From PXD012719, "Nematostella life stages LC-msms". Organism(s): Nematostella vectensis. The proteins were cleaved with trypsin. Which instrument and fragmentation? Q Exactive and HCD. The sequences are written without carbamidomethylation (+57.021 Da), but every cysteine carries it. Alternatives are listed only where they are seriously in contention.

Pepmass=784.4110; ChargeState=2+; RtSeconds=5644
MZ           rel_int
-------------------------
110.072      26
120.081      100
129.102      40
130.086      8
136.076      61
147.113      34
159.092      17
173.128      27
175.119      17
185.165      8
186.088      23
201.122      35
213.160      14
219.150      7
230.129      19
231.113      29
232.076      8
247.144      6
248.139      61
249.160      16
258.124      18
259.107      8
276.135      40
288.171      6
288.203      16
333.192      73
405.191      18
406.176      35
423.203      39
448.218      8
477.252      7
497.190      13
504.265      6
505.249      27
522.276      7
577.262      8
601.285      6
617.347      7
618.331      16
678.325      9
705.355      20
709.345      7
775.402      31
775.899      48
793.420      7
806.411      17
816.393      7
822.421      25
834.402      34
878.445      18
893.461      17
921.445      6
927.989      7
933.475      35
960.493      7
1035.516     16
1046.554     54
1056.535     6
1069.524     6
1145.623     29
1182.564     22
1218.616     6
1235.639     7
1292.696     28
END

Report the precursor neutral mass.
1566.807 Da, obtained as 2 × (m/z − 1.00728).

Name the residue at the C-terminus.
Lysine, K.

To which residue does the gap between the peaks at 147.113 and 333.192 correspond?
Subtraction gives 186.079, which matches the residue mass of tryptophan (W) (186.079).

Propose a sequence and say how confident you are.
QFFVLVEKEDWK [99%]

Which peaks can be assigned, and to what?
imm F at 120.081 | y1-H2O at 129.102 | y1-NH3 at 130.086 | y1 at 147.113 | imm W at 159.092 | VL-CO internal at 185.165 | VL internal at 213.160 | FV-CO internal at 219.150 | FV internal at 247.144 | a2 at 248.139 | b2-H2O at 258.124 | b2-NH3 at 259.107 | b2 at 276.135 | y2 at 333.192 | b3-H2O at 405.191 | b3-NH3 at 406.176 | b3 at 423.203 | y3 at 448.218 | b4-H2O at 504.265 | b4-NH3 at 505.249 | b4 at 522.276 | y4 at 577.262 | b5-H2O at 617.347 | b10^2+ at 618.331 | y5 at 705.355 | parent-H2O^2+ at 775.402 | parent-NH3^2+ at 775.899 | y6-H2O at 816.393 | y6 at 834.402 | y7 at 933.475 | y8 at 1046.554 | y9 at 1145.623 | b10-NH3 at 1218.616 | b10 at 1235.639 | y10 at 1292.696
Likely co-fragmented peptide: ACQHVILAYLNFDKCTELR (3+), giving y1 at 175.119 | b2 at 232.076 | y2 at 288.203 | b4 at 497.190 | y5 at 678.325 | b6 at 709.345 | y7 at 921.445 | b9 at 1056.535 | y9 at 1182.564